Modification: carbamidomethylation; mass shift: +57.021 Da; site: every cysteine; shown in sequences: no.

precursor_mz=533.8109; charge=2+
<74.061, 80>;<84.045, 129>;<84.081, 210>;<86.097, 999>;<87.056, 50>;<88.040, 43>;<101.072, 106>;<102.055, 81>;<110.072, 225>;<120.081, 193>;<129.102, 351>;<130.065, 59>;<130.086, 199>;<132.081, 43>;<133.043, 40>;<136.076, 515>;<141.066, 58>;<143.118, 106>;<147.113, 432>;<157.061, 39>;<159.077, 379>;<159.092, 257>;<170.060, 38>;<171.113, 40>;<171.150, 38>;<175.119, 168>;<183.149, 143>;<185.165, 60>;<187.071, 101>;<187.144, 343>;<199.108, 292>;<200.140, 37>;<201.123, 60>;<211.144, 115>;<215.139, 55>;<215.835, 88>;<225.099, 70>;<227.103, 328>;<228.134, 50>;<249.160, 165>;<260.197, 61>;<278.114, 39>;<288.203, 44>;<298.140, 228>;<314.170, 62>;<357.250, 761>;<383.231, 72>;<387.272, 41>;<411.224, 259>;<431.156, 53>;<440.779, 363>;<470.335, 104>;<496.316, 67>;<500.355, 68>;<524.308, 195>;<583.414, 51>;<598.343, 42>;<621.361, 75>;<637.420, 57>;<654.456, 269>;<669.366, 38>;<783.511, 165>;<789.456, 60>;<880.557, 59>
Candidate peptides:
* DAPEALIPIK (99%)
Mods: none
Elemental formula: C49H83N11O15
Share of listed intensity explained: 63%
Bonds covered: 7 of 9
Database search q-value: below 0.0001
Organism: Echinococcus multilocularis
Order not shown by the fragments: D1-A2, P3-E4
Identified fragments: imm. L/I 86.097; y3+ 357.250; y1+ 147.113; a2+ 159.077; y8++ 440.779; y1-H2O+ 129.102; int. PE 227.103; int. PE-CO 199.108; y6+ 654.456; int. PEAL 411.224; int. APE 298.140; imm. K-NH3 84.081; y1-NH3+ 130.086; int. PEALI 524.308; int. IP-CO 183.149; imm. E-H2O 84.045; int. IP 211.144; y4+ 470.335; b2+ 187.071; imm. E 102.055; int. PEALIP 621.361; int. EAL 314.170; y2+ 260.197; y8+ 880.557; y5+ 583.414; a1+ 88.040

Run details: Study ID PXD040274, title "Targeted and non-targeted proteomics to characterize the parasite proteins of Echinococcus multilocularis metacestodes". In terms of species, the sample is from Echinococcus multilocularis. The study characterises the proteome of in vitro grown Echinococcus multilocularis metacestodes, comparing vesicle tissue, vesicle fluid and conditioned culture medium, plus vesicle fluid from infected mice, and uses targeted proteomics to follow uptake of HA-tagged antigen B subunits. Recorded for this sample: material: metacestode vesicle tissue; method: nanoLC C18, Q Exactive, data-dependent label-free. The sample was digested using trypsin. MS2 fragmentation method: HCD.